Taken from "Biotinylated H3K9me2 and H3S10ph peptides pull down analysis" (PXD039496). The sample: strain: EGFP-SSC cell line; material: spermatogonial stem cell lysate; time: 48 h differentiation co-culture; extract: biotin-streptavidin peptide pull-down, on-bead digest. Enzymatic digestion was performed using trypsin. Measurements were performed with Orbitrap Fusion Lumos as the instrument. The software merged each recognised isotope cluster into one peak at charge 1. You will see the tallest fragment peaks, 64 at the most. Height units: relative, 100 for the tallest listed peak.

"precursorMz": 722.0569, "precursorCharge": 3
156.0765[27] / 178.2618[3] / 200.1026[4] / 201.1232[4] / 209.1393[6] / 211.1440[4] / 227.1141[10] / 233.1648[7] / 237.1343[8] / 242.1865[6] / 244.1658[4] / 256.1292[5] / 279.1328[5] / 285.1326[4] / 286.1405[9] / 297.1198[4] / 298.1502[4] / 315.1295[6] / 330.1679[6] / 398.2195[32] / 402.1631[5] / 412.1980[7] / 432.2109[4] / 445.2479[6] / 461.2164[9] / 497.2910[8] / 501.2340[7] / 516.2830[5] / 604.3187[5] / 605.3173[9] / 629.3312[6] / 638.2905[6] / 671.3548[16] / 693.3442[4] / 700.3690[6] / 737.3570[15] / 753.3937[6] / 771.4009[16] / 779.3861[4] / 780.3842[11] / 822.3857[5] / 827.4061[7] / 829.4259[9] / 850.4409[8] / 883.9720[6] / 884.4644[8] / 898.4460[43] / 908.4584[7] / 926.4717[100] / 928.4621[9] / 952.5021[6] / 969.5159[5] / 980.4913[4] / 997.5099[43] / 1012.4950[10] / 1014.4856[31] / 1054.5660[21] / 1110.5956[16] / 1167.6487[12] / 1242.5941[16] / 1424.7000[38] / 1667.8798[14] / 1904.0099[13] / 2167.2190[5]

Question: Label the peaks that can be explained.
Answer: 156.0765 = y1+ +H, 227.1141 = y2+ +A, 298.1502 = y3+ +A, 461.2164 = y4+ +Y, 671.3548 = y6+ +PL, 829.4259 = y8+ +GT, 926.4717 = y9+ +P, 1054.5660 = y10+ +K, 1167.6487 = y11+ +I, 1667.8798 = y16+, 883.9720 = y17++ +V, 1904.0099 = y18+ +H, 952.5021 = y18++, 398.2195 = b3+ +IFH, 497.2910 = b4+ +V, 827.4061 = b7+ +TDN, 898.4460 = b8+ +A, 997.5099 = b9+ +V, 1110.5956 = b10+ +I, 969.5159 = b18++, 908.4584 = y9-H2O+, 980.4913 = b9-NH3+, 233.1648 = a2+, 201.1232 = VT internal, 209.1393 = HV-CO internal, 211.1440 = PL internal, 237.1343 = HV internal, 242.1865 = IK internal, 256.1292 = PGT internal, 285.1326 = FH internal, 402.1631 = TDNA internal, 445.2479 = PLYA internal, 516.2830 = PLYAA internal, 629.3312 = PGTPLY internal

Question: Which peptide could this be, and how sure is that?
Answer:
1. IFHVTDNAVIKPGTPLYAAH [secure]

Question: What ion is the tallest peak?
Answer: The annotation at m/z 926.4717 is y9+, which stands for the last 9 residues (PGTPLYAAH), charge 1+.